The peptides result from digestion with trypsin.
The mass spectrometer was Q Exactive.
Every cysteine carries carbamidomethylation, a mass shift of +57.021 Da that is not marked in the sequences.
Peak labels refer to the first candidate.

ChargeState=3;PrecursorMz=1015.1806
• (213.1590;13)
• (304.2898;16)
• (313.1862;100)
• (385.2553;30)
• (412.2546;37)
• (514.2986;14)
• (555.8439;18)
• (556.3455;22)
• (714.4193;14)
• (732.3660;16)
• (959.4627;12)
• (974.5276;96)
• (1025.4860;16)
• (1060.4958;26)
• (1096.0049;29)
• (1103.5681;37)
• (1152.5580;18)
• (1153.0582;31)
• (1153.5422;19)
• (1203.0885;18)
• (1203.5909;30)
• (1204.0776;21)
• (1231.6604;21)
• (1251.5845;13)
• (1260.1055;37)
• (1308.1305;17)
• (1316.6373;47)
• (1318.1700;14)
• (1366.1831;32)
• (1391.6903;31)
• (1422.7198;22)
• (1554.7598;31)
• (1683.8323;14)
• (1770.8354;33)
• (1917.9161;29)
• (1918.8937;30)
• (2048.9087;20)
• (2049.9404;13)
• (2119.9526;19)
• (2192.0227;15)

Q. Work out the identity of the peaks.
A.
| m/z | ion |
|---|---|
| 385.2553 | y3 +PIR |
| 514.2986 | y4 +E |
| 714.4193 | y6 +TV |
| 974.5276 | y8 +PY |
| 1103.5681 | y9 +E |
| 1231.6604 | y10 +K |
| 1391.6903 | y11 +C |
| 1554.7598 | y12 +Y |
| 1683.8323 | y13 +E |
| 1770.8354 | y14 +S |
| 1917.9161 | y15 +F |
| 959.4627 | y15^2 |
| 2048.9087 | y16 +M |
| 2119.9526 | y17 +A |
| 1060.4958 | y17^2 |
| 1096.0049 | y18^2 +A |
| 1152.5580 | y19^2 +L |
| 1203.0885 | y20^2 +T |
| 1260.1055 | y21^2 +N |
| 1316.6373 | y22^2 +L |
| 1366.1831 | y23^2 +V |
| 1422.7198 | y24^2 +I |
| 313.1862 | b3 +AQI |
| 412.2546 | b4 +V |
| 1251.5845 | y21-NH3^2 |
| 1308.1305 | y22-NH3^2 |
| 213.1590 | int IV |
| 1153.0582 | y19^2 isotope |
| 1203.5909 | y20^2 isotope |

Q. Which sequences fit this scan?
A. AQIVLNTLAAMFSEYCKEPYTVEPIR - confident

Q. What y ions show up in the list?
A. y3, y4, y6, y8, y9, y10, y11, y12, y13, y14, y15, y16, y17, y18, y19, y20, y21, y22, y23 and y24.